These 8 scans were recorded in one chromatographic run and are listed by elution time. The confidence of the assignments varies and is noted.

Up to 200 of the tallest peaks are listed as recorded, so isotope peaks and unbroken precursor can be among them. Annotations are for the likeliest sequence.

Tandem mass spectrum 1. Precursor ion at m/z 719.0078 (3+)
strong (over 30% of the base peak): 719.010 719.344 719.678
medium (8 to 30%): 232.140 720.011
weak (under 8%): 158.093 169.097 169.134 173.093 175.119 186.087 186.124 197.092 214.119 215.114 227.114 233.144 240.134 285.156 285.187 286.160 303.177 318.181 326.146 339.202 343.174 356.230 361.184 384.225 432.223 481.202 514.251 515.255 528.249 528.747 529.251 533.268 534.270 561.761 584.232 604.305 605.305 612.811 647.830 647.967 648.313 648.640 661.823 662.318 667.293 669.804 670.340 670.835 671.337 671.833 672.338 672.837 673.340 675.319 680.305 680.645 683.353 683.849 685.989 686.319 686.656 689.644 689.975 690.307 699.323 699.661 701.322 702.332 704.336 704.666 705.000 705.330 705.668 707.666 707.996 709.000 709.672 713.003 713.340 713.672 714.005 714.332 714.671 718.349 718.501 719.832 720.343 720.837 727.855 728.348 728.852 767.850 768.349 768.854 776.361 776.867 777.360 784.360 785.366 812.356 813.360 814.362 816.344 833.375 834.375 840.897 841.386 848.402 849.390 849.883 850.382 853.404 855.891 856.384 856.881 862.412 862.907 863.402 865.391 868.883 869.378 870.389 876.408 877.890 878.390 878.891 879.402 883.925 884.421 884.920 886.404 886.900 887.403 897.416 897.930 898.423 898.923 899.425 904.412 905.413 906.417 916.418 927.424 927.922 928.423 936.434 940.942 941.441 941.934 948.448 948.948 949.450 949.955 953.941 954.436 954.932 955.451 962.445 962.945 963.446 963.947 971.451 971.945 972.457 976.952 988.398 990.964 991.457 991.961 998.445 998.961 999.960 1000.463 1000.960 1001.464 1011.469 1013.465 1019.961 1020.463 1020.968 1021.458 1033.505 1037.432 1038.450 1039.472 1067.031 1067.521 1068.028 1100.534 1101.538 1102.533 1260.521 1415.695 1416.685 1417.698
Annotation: 719.344 = p+++ 13C; 719.678 = p+++ 13C2; 719.010 = p+++; 720.011 = p+++ 13C3; 232.140 = y2; 962.945 = y19-NH3++; 285.156 = b3; 963.446 = y19-NH3++ 13C; 962.445 = b19++; 214.119 = b2; 672.338 = y13++; 878.390 = y17-NH3++ 13C; 672.837 = y13++ 13C; 713.672 = p-H2O+++ 13C2; 528.249 = b10++; 812.356 = b8; 1100.534 = y11; 877.890 = y17-NH3++; 713.340 = p-H2O+++ 13C; 714.005 = p-H2O+++ 13C3; 963.947 = y19-NH3++ 13C2; 713.003 = p-H2O+++; 528.747 = b10++ 13C; 175.119 = y1; 1101.538 = y11 13C; 878.891 = y17-NH3++ 13C2; 813.360 = b8 13C; 158.093 = y1-NH3; 784.360 = a8; 927.424 = y18-NH3++; 904.412 = y9; 604.305 = b6; 927.922 = y18-NH3++ 13C; 991.457 = b20++ 13C; 233.144 = y2 13C; 1020.463 = y20-NH3++ 13C; 673.340 = y13++ 13C2; 768.349 = b15-NH3++ 13C; 533.268 = y5; 215.114 = y2-NH3; 928.423 = y18-NH3++ 13C2; 833.375 = y8; 991.961 = b20++ 13C2; 197.092 = b2-NH3; 905.413 = y9 13C; 767.850 = b15-NH3++; 701.322 = y7-NH3; 776.361 = b15++; 286.160 = b3 13C; 886.404 = y17++; 529.251 = b10++ 13C2; 186.087 = int. NA; 897.930 = b18++; 686.319 = y20+++ 13C; 990.964 = b20++; 887.403 = y17++ 13C2; 1019.961 = y20-NH3++; 1020.968 = y20-NH3++ 13C2; 906.417 = y9 13C2; 886.900 = y17++ 13C; 834.375 = y8 13C; 432.223 = y4; 785.366 = a8 13C; 1102.533 = y11 13C2; 356.230 = a4; 776.867 = b15++ 13C; 661.823 = b13++; 862.907 = b17++ 13C; 863.402 = b17++ 13C2; 814.362 = b8 13C2; 971.945 = y19++ 13C; 186.124 = a2; 971.451 = y19++; 685.989 = y20+++; 605.305 = b6 13C; 862.412 = b17++; 384.225 = b4; 686.656 = y20+++ 13C2; 534.270 = y5 13C; 343.174 = y3-H2O; 768.854 = b15-NH3++ 13C2; 361.184 = y3; 173.093 = int. AT; 853.404 = b17-H2O++; 702.332 = y7-NH3 13C; 816.344 = y8-NH3
Proposed peptide: VNAVGYGESRPVADNATAEGR with a sodium ion in place of a proton (+21.982 Da); the site is not settled
Estimated probability: 90%
From protein: Outer membrane porin F (oprF, P13794)
Position in protein: 315-335
Observed mass: 2154.002 Da

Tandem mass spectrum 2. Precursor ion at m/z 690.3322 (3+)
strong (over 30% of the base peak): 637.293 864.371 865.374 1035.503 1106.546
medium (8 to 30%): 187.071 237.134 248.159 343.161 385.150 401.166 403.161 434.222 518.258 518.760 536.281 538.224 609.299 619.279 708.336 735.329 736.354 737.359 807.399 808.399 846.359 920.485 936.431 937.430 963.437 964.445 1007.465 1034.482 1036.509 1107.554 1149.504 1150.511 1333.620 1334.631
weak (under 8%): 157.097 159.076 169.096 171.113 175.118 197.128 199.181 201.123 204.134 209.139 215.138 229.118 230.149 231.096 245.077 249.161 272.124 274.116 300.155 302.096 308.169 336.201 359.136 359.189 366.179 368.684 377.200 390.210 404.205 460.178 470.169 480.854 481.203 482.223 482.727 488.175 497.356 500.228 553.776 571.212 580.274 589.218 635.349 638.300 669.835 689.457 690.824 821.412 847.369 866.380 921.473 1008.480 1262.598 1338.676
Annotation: 864.371 = y8; 865.374 = y8 13C; 1106.546 = b11; 637.293 = b6; 1035.503 = b10; 248.159 = y2; 736.354 = b7; 963.437 = y9; 735.329 = y7; 846.359 = y8-H2O; 1107.554 = b11 13C; 807.399 = b8; 518.258 = b10++; 1036.509 = b10 13C; 1149.504 = y11; 708.336 = y14-NH3++; 434.222 = y4; 1034.482 = y10; 187.071 = int. DA; 964.445 = y9 13C; 808.399 = b8 13C; 237.134 = int. VH; 1333.620 = y13; 609.299 = a6; 1334.631 = y13 13C; 401.166 = b4; 518.760 = b10++ 13C; 1150.511 = y11 13C; 619.279 = b6-H2O; 737.359 = b7 13C; 920.485 = b9; 157.097 = b2; 481.203 = int. DEVH; 171.113 = int. VA; 866.380 = y8 13C2; 300.155 = int. ALD; 272.124 = b3; 229.118 = int. EV; 1262.598 = y12; 638.300 = y18+++; 359.189 = y3-H2O; 209.139 = int. VH-CO; 159.076 = int. DA-CO; 847.369 = y8-H2O 13C; 231.096 = int. ET; 201.123 = int. EV-CO; 482.223 = y9++; 302.096 = int. GDE; 404.205 = b8++; 553.776 = b11++; 230.149 = y2-H2O; 249.161 = y2 13C; 377.200 = y3; 482.727 = y9++ 13C; 359.136 = int. D[-18.0106]GFG; 245.077 = int. DE; 500.228 = b5; 368.684 = b7++; 366.179 = int. EVH; 308.169 = int. HVA; 336.201 = int. VHV
Proposed peptide: VGDEVHVALDAVED[-18.0106]GFGETK
Estimated probability: 85%
Lower-ranked matches: something else (15%)
From protein: Small ribosomal subunit protein bS1 (rpsA, Q9HZ71)
Position in protein: 64-83
Observed mass: 2067.975 Da
Residues the ladder does not order: V1-G2, D14-F16, T19-K20

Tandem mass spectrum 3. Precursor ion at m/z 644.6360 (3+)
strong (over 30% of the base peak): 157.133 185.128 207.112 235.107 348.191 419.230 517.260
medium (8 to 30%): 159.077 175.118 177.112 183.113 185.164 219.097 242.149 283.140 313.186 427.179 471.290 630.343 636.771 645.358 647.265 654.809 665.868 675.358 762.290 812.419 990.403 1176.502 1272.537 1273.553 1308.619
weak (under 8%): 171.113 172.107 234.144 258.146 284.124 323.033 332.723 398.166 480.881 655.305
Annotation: 207.112 = a2; 235.107 = b2; 348.191 = b3; 185.128 = int. IA; 419.230 = b4; 157.133 = int. IA-CO; 219.097 = y2; 1272.537 = y12; 762.290 = y7; 242.149 = int. LQ; 313.186 = int. ALQ; 990.403 = y9; 283.140 = int. QPG; 159.077 = int. SA; 398.166 = int. LD[+21.9819]F
Proposed peptide: AYIALQPGQDLDFATSAE and a sodium ion in place of a proton (+21.982 Da), position not fixed by the fragments
Estimated probability: 40%
Lower-ranked matches: something else (60%)
Observed mass: 1930.886 Da

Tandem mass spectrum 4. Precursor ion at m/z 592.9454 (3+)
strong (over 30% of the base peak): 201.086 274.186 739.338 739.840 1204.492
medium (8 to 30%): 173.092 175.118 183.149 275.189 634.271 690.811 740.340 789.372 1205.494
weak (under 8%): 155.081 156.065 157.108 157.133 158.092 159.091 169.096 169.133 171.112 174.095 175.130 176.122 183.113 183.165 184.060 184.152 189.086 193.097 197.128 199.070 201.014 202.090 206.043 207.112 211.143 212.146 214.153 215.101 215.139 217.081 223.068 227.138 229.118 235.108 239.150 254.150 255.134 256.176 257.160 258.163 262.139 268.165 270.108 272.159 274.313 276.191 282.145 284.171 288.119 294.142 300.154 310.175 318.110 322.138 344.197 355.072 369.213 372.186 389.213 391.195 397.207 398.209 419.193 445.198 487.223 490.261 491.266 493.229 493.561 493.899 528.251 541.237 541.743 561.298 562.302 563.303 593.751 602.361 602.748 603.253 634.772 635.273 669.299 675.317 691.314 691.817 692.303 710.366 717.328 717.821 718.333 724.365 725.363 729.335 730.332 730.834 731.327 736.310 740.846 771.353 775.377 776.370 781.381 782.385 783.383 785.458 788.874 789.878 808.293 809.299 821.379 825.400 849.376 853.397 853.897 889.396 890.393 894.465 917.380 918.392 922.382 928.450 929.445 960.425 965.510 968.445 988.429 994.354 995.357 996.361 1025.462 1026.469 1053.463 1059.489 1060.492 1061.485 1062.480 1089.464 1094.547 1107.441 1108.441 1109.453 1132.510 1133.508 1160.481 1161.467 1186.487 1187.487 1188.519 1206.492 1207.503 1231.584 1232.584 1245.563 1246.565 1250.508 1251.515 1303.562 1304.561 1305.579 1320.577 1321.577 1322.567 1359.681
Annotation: 274.186 = y2; 201.086 = b2; 739.338 = y13++; 739.840 = y13++ 13C; 173.092 = a2; 175.118 = y1; 275.189 = y2 13C; 740.340 = y13++ 13C2; 183.149 = int. PL-CO; 690.811 = y12++; 789.372 = y14++ 13C; 634.271 = y11++; 788.874 = y14++; 691.314 = y12++ 13C; 561.298 = y5; 634.772 = y11++ 13C; 493.561 = y13+++ 13C; 257.160 = y2-NH3; 493.229 = y13+++; 202.090 = b2 13C; 300.154 = b3; 490.261 = y4; 781.381 = y7; 211.143 = int. PL; 789.878 = y14++ 13C2; 174.095 = a2 13C; 322.138 = int. LGE[+21.9819]; 397.207 = b4; 730.834 = y13-H2O++ 13C; 158.092 = y1-NH3; 1059.489 = y9; 1250.508 = y11-NH3; 562.302 = y5 13C; 928.450 = y8; 782.385 = y7 13C; 268.165 = int. PLG; 730.332 = y13-H2O++; 691.817 = y12++ 13C2; 270.108 = int. ATD-H2O; 740.846 = y13++ 13C3; 493.899 = y13+++ 13C2; 199.070 = int. TD-H2O; 389.213 = y3; 1053.463 = b10; 1251.515 = y11-NH3 13C; 718.333 = b7; 724.365 = y6; 635.273 = y11++ 13C2; 256.176 = y2-H2O; 563.303 = y5 13C2; 853.897 = y15++ 13C; 725.363 = y6 13C; 849.376 = b8; 276.191 = y2 13C2; 197.128 = int. VP; 1060.492 = y9 13C; 288.119 = int. ATD; 217.081 = int. TD; 853.397 = y15++; 184.152 = int. PL-CO 13C; 398.209 = b4 13C; 229.118 = int. EV; 391.195 = y7++; 929.445 = y8 13C; 491.266 = y4 13C; 783.383 = y7 13C2; 272.159 = a3; 821.379 = a8; 169.133 = int. VP-CO; 235.108 = int. YA; 369.213 = a4; 171.112 = int. LG; 282.145 = b3-H2O; 176.122 = y1 13C; 189.086 = int. TD-CO; 258.163 = y2-NH3 13C; 372.186 = y3-NH3; 157.108 = y1-H2O; 207.112 = int. YA-CO; 212.146 = int. PL 13C; 215.101 = int. DV
Proposed peptide: AEVPLGEMFGYATDVR plus a sodium ion in place of a proton (+21.982 Da), site not determined
Estimated probability: 90%
Observed mass: 1775.814 Da

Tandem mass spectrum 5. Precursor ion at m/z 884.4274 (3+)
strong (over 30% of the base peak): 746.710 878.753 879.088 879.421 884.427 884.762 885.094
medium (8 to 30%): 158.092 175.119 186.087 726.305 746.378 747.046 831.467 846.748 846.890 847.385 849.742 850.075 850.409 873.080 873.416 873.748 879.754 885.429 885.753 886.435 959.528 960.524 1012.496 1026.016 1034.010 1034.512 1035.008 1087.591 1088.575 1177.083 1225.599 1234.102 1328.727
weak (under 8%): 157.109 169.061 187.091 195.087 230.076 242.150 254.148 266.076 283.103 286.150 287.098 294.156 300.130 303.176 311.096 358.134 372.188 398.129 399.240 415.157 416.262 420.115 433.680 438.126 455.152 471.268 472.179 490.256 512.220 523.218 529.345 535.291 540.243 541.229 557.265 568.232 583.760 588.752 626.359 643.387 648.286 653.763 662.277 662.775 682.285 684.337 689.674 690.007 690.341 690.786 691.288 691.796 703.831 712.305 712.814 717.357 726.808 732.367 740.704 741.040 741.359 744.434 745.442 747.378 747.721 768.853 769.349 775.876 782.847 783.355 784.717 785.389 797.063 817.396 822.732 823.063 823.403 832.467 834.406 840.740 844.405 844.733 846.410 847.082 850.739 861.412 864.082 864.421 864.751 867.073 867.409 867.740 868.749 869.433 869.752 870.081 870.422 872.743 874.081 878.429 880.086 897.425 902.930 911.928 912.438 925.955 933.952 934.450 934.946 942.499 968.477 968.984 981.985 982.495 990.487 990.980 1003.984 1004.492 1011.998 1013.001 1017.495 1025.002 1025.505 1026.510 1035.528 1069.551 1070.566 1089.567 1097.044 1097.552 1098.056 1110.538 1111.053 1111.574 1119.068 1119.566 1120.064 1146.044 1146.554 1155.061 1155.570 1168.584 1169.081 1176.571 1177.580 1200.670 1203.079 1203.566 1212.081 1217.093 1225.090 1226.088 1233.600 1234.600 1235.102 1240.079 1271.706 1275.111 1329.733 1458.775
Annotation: 884.762 = p+++ 13C; 885.094 = p+++ 13C2; 884.427 = p+++; 879.088 = p-NH3+++ 13C; 879.421 = p-NH3+++ 13C2; 878.753 = p-NH3+++; 885.429 = p+++ 13C3; 158.092 = a2; 175.119 = y1; 186.087 = b2; 831.467 = y7; 1034.512 = y19++ 13C; 959.528 = y8; 879.754 = p-NH3+++ 13C3; 1034.010 = y19++; 1087.591 = y9; 1035.008 = y19++ 13C2; 960.524 = y8 13C; 1234.102 = y23++ 13C; 1225.599 = y23-NH3++ 13C; 1328.727 = y12; 846.748 = y24+++ 13C; 1177.083 = y22++ 13C; 1234.600 = y23++ 13C2; 416.262 = y3; 1119.068 = y21++; 1120.064 = y21++ 13C2; 832.467 = y7 13C; 1119.566 = y21++ 13C; 823.063 = y23+++ 13C; 878.429 = p-H2O+++; 823.403 = y23+++ 13C2; 990.980 = y18++ 13C; 1329.733 = y12 13C; 1177.580 = y22++ 13C2; 744.434 = y6; 990.487 = y18++; 1233.600 = y23++; 643.387 = y5; 1070.566 = y9-NH3; 846.410 = y24+++; 1225.090 = y23-NH3++; 455.152 = b5-NH3; 1025.505 = y19-NH3++; 1176.571 = y22++; 822.732 = y23+++; 626.359 = y5-NH3; 287.098 = int. NDG; 1110.538 = y21-NH3++; 847.082 = y24+++ 13C2; 230.076 = int. ND; 303.176 = y2; 535.291 = y9-H2O++; 283.103 = b3-NH3; 1200.670 = y10; 300.130 = b3; 1235.102 = y23++ 13C3; 745.442 = y6 13C; 982.495 = y18-NH3++ 13C; 568.232 = b6-NH3; 784.717 = y22+++; 472.179 = b5; 1025.002 = y19-H2O++; 933.952 = y17++; 981.985 = y18-NH3++; 942.499 = y8-NH3; 529.345 = y4; 1271.706 = y11; 242.150 = int. LQ; 834.406 = y15++; 398.129 = b4-NH3; 187.091 = b2 13C; 169.061 = b2-NH3; 286.150 = y2-NH3; 372.188 = int. AQTA; 157.109 = y1-H2O; 415.157 = b4; 358.134 = int. ANDG
Proposed peptide: NANDGISLAQTAEGALQQSTNILQR with a calcium ion in place of two protons (+37.947 Da) (unlocalised)
Estimated probability: 90%
From protein: B-type flagellin (fliC, P72151)
Position in protein: 67-91
Observed mass: 2650.260 Da

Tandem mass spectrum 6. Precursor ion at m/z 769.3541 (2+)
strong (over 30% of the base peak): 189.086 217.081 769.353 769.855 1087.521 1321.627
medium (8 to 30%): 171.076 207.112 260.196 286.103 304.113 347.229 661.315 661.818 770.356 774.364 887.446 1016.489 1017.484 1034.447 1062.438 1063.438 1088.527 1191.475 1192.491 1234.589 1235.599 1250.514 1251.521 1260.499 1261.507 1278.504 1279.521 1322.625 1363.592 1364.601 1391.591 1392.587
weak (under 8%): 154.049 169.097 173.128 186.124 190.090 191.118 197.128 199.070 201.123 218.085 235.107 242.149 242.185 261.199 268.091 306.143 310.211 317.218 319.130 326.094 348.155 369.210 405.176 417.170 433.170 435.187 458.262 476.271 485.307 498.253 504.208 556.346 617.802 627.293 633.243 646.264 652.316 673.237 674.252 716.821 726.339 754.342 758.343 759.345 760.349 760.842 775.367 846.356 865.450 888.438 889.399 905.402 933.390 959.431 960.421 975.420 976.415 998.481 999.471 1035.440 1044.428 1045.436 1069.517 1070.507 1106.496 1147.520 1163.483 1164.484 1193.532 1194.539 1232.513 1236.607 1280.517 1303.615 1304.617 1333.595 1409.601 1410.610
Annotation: 769.353 = p++; 769.855 = p++ 13C; 217.081 = b2; 1321.627 = y11; 1087.521 = y9; 189.086 = a2; 1363.592 = a12; 1278.504 = b11; 661.315 = y11++; 1364.601 = a12 13C; 304.113 = b3; 1322.625 = y11 13C; 1016.489 = y8; 887.446 = y7; 1062.438 = b9; 286.103 = b3-H2O; 1191.475 = b10; 1088.527 = y9 13C; 661.818 = y11++ 13C; 1234.589 = y10; 1391.591 = b12; 774.364 = y6; 770.356 = p++ 13C2; 347.229 = y3; 1250.514 = a11; 1260.499 = b11-H2O; 1235.599 = y10 13C; 260.196 = y2; 207.112 = int. SF-CO; 1392.587 = b12 13C; 1034.447 = a9; 1251.521 = a11 13C; 1261.507 = b11-H2O 13C; 1063.438 = b9 13C; 1017.484 = y8 13C; 760.842 = p-NH3++; 433.170 = b4-H2O; 1163.483 = a10; 760.349 = p-H2O++; 1303.615 = y11-H2O; 617.802 = y10++; 476.271 = y4; 998.481 = y8-H2O; 235.107 = int. SF; 1164.484 = a10 13C; 627.293 = y5; 1069.517 = y9-H2O; 1304.617 = y11-H2O 13C; 775.367 = y6 13C; 1070.507 = y9-NH3; 1044.428 = b9-H2O; 435.187 = int. ESFA; 306.143 = int. SFA; 199.070 = b2-H2O; 504.208 = b5-H2O; 716.821 = y12-H2O++; 1236.607 = y10 13C2; 218.085 = b2 13C; 652.316 = y11-H2O++; 999.471 = y8-NH3; 1045.436 = b9-H2O 13C; 242.185 = y2-H2O; 173.128 = int. SL-CO; 633.243 = b6-H2O; 458.262 = y4-H2O; 261.199 = y2 13C; 201.123 = int. SL; 348.155 = int. FAE; 190.090 = a2 13C
Proposed peptide: SESFAELFEESLK + a sodium ion in place of a proton (+21.982 Da) (site open)
Estimated probability: 90%
From protein: Small ribosomal subunit protein bS1 (rpsA, Q9HZ71)
Position in protein: 2-14
Observed mass: 1536.694 Da

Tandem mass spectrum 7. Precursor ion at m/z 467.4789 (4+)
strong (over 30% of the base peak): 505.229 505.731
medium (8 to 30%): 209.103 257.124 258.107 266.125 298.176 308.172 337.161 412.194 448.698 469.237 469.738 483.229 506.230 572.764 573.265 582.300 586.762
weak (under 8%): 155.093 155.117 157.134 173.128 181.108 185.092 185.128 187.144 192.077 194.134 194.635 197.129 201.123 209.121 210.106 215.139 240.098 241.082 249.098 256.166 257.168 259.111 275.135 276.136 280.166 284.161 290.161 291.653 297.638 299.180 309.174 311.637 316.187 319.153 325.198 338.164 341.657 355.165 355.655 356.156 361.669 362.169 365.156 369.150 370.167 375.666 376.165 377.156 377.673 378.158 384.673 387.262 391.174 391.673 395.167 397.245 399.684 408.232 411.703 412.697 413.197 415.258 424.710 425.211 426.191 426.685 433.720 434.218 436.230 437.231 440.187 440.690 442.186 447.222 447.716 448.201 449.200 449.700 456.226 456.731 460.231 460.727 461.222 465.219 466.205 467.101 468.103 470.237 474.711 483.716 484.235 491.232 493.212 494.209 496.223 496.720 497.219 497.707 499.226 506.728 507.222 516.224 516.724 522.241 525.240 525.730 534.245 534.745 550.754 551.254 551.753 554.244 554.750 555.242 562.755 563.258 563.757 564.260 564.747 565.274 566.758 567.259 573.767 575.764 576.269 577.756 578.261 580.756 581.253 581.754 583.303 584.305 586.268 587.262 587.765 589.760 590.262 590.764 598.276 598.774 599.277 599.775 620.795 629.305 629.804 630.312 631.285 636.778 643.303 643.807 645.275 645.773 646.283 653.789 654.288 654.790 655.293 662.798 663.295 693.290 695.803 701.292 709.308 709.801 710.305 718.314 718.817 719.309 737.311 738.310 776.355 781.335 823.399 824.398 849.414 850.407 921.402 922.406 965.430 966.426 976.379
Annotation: nothing assigned
Proposed peptide: no confident match
Observed mass: 1865.886 Da

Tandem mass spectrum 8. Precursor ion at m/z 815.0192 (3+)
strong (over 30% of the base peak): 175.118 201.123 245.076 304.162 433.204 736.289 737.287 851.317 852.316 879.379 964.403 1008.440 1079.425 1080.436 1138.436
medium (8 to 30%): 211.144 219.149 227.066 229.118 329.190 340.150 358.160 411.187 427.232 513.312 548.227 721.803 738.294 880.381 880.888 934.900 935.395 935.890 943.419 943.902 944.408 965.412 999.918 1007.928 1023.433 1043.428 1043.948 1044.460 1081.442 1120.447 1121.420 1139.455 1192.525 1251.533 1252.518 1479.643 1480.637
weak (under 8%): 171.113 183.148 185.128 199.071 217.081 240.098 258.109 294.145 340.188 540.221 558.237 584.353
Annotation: 736.289 = y6; 851.317 = y7; 245.076 = b2; 1138.436 = b10; 1079.425 = y9; 852.316 = y7 13C; 737.287 = y6 13C; 175.118 = y1; 1080.436 = y9 13C; 433.204 = y3; 964.403 = y8; 201.123 = int. SI; 879.379 = y15++; 304.162 = y2; 1251.533 = b11; 340.150 = b3-H2O; 1479.643 = b13; 965.412 = y8 13C; 227.066 = b2-H2O; 1120.447 = b10-H2O; 229.118 = int. DL; 358.160 = b3; 1480.637 = b13 13C; 935.890 = y16-NH3++ 13C2; 1121.420 = b10-NH3; 1081.442 = y9 13C2; 1192.525 = y10; 935.395 = y16-NH3++ 13C; 934.900 = y16-NH3++; 1007.928 = y17++; 548.227 = y4; 738.294 = y6 13C2; 943.419 = y16++; 721.803 = y12++; 411.187 = b4-H2O; 185.128 = int. LA; 558.237 = b5; 540.221 = y9++; 217.081 = a2; 258.109 = int. EQ; 240.098 = int. EQ-H2O
Proposed peptide: EDLAEQSIDDLLDIDGMDEER and a sodium ion in place of a proton (+21.982 Da), position not fixed by the fragments
Estimated probability: 90%
From protein: Transcription termination/antitermination protein NusA (nusA, Q9HV54)
Position in protein: 459-479
Observed mass: 2442.036 Da

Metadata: Sample from Pseudomonas aeruginosa PAO1. The peptides result from digestion with trypsin. Source instrument: Q Exactive.